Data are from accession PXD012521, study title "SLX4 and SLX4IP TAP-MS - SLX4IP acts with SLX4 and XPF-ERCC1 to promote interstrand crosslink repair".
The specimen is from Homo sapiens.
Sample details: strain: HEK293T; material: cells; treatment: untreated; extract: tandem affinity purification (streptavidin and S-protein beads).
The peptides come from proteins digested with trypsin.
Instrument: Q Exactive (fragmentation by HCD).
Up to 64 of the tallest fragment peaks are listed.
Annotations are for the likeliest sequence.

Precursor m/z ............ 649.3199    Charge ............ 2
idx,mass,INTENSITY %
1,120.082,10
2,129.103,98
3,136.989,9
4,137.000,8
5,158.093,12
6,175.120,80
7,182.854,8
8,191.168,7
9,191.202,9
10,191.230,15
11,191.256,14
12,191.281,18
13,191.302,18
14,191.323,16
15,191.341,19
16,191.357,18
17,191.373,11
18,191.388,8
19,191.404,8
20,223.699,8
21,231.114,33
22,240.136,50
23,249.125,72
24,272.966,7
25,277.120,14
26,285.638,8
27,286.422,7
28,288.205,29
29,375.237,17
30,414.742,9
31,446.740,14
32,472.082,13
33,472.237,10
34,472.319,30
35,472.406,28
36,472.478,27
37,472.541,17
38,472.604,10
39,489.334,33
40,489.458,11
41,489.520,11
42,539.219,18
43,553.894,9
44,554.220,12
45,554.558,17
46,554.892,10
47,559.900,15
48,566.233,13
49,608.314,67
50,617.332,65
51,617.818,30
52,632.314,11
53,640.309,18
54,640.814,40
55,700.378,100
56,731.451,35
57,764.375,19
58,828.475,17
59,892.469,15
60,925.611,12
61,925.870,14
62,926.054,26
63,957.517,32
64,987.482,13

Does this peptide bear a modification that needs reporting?
Yes (oxidation on M5).

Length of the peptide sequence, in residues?
Residues: 10.

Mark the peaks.
120.082,F immonium
158.093,y1-NH3
175.120,y1
249.125,a2
277.120,b2
288.205,y2
375.237,y3
414.742,y7-CH4SO++
446.740,y7++
640.309,p-H2O++
700.378,y6-CH4SO
764.375,y6
828.475,y7-CH4SO
892.469,y7
957.517,y8-CH4SO

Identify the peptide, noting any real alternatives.
- EFEKM[Oxidation]NQSLR (prob. 99%)